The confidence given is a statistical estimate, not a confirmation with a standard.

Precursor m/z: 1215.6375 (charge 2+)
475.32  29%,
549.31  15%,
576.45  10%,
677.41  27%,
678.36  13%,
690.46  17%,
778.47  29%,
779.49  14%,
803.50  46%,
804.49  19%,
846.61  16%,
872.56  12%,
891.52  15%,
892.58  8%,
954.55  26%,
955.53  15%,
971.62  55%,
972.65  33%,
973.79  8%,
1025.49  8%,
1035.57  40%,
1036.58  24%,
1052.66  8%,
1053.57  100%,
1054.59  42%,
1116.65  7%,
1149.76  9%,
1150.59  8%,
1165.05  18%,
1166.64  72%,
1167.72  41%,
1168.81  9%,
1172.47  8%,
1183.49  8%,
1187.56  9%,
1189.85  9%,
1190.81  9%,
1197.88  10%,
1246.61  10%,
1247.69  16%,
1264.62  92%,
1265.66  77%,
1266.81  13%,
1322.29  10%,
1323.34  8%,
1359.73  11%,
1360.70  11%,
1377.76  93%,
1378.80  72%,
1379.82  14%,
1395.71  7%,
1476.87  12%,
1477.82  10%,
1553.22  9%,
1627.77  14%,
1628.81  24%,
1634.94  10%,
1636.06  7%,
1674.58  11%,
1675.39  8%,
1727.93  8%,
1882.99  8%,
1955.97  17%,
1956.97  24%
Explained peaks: {"549.31": "y4", "677.41": "y6", "778.47": "y7", "891.52": "y8", "1035.57": "y10", "1264.62": "y13", "1377.76": "y14", "1476.87": "y15", "1627.77": "y16", "1955.97": "y19", "475.32": "b2", "576.45": "b3", "690.46": "b4", "803.50": "b5", "954.55": "b6", "1053.57": "b7", "1166.64": "b8", "1395.71": "b11", "1246.61": "y13-H2O", "1247.69": "y13-NH3", "1359.73": "y14-H2O", "1149.76": "b8-NH3", "1634.94": "b14-H2O", "1025.49": "a7", "678.36": "y6 isotope", "779.49": "y7 isotope", "804.49": "b5 isotope", "892.58": "y8 isotope", "955.53": "b6 isotope", "1054.59": "b7 isotope", "1167.72": "b8 isotope", "1265.66": "y13 isotope", "1378.80": "y14 isotope", "1477.82": "y15 isotope", "1636.06": "b14-H2O isotope", "1956.97": "y19 isotope"}
Candidates, best first:
- (tmtpro)-GITNLC(triox)VIGGDGSLTGANLFR [45%]
- (tmtpro)-GITNLC(triox)VIGGDGSLTGANIFR [45%]
These differ only by I and L, which have the same mass.
Measured neutral mass: 2429.260 Da

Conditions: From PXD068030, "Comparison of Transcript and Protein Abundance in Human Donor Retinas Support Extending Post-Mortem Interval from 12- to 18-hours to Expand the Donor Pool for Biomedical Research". The sample was taken from Homo sapiens. The digest was prepared with trypsin. Instrument = Orbitrap Eclipse; fragmentation = CID. Expect fragment mass errors of up to 0.5 m/z.